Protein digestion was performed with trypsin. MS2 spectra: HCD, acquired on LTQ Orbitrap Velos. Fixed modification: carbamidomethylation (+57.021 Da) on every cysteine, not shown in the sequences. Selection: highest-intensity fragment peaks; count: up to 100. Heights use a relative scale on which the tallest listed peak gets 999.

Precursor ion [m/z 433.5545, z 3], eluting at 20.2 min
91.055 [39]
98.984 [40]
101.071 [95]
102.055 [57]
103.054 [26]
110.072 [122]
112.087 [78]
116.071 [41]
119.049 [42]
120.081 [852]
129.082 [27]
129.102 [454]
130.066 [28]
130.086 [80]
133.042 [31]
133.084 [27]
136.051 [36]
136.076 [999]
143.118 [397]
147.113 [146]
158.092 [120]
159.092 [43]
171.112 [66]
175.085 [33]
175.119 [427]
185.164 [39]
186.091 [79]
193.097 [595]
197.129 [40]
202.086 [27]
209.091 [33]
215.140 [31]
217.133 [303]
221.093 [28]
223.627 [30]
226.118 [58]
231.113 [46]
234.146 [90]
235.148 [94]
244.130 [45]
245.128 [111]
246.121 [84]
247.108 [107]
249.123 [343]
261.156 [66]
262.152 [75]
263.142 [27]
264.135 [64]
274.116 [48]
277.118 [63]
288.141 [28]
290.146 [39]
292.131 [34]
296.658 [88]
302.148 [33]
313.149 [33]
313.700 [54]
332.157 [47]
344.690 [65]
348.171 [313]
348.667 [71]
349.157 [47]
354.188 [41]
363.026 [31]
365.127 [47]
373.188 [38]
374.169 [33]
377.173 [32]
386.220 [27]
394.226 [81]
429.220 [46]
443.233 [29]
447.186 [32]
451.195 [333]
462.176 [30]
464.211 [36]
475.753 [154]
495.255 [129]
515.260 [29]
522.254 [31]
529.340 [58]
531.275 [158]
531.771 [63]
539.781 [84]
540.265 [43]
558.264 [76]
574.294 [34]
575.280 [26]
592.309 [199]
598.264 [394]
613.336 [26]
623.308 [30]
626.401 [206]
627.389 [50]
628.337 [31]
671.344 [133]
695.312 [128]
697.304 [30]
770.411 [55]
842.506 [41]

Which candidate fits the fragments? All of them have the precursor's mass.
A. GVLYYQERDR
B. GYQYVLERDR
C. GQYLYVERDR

GYQYVLERDR, option B. For the b and y ions, the match counts are 4 for A, 10 for B and 6 for C.

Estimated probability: 99%
Fragment matches: 101.071 -> imm. Q, 102.055 -> imm. E, 112.087 -> imm. R-NH3, 136.076 -> imm. Y, 158.092 -> y1-NH3, 175.119 -> y1, 193.097 -> a2, 221.093 -> b2, 223.627 -> y3++, 290.146 -> y2, 344.690 -> y5++, 349.157 -> b3, 394.226 -> y6++, 429.220 -> y3-NH3, 475.753 -> y7++, 531.275 -> y8-NH3++, 539.781 -> y8++, 558.264 -> y4-NH3, 575.280 -> y4, 671.344 -> y5-NH3, 770.411 -> y6-NH3